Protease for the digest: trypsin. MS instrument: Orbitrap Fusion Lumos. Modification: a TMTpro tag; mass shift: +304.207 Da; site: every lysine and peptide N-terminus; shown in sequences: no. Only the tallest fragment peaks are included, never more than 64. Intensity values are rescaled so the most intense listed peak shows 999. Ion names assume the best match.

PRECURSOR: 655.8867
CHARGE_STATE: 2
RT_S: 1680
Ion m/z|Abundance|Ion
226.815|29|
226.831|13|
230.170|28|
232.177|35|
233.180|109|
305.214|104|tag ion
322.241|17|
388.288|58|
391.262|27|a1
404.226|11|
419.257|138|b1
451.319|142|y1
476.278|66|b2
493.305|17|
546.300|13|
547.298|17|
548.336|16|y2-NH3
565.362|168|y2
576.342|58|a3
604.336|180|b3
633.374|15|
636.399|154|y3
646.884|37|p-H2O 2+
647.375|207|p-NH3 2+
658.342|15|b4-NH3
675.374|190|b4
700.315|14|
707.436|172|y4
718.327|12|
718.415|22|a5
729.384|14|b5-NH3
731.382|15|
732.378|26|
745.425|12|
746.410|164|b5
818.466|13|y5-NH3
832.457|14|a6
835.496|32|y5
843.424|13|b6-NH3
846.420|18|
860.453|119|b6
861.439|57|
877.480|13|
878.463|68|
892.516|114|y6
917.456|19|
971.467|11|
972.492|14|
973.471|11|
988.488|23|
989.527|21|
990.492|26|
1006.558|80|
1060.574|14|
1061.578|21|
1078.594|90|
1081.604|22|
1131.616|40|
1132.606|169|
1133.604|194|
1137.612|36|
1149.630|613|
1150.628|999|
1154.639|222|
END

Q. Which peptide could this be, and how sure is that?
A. NGQAANK (confidence 0.99)

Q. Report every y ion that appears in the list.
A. y1, y2, y3, y4, y5 and y6.

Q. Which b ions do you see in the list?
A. b1, b2, b3, b4, b5 and b6.

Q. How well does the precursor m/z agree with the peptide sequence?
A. A theoretical m/z of 655.8872 puts the error at -0.8 ppm.